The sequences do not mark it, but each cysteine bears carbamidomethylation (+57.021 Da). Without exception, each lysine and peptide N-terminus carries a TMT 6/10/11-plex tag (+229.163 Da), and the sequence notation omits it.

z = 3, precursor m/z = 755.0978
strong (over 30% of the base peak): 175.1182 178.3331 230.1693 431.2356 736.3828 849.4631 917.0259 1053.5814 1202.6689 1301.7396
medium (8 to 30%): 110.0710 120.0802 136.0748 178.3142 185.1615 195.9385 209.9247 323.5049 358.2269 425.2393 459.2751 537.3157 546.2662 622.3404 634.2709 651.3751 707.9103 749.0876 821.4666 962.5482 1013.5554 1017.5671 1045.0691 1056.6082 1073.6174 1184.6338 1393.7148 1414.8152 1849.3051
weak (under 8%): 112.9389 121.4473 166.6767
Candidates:
  GATYNIVVEALKDQQR (75%)
Fragment annotation:
136.0748 imm(Y)
175.1182 y1
230.1693 tag ion
358.2269 b2
431.2356 y3
459.2751 b3
546.2662 y4
622.3404 b4
707.9103 y10^2+
736.3828 b5
749.0876 precursor-H2O^3+
821.4666 y12^2+
849.4631 b6
917.0259 b13^2+
1414.8152 y10

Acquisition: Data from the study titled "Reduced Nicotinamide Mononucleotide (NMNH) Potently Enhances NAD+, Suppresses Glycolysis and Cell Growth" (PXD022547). Source organism: Homo sapiens. Recorded for this sample: material: cultured cells. Protease used: trypsin. Acquisition: HCD on Orbitrap Fusion Lumos.